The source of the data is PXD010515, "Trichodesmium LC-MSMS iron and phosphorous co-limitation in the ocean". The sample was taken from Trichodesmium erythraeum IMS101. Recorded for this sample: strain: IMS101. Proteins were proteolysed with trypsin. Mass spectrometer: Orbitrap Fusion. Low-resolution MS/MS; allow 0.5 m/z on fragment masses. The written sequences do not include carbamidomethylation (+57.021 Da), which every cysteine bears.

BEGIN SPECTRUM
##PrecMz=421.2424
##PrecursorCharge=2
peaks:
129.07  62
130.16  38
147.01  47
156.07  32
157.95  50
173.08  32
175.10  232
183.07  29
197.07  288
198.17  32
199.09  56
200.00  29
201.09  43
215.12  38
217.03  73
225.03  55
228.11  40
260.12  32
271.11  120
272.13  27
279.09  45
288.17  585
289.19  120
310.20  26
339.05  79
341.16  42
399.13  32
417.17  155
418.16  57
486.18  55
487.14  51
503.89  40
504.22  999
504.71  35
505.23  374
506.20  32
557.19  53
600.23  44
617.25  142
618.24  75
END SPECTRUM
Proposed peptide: (pyro)-QLISEIR 99%
Chemical formula: C37H64N10O12; Precursor error: -0.3 ppm; Explained intensity: 64%; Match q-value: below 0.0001; Measured neutral mass: 840.470 Da
Labelled peaks: y1 175.10 | a2 197.07 | b2 225.03 | y2-NH3 271.11 | y2 288.17 | a3 310.20 | y3-H2O 399.13 | y3 417.17 | y3 iso1 418.16 | y4-H2O 486.18 | y4 504.22 | y5 617.25 | y5 iso1 618.24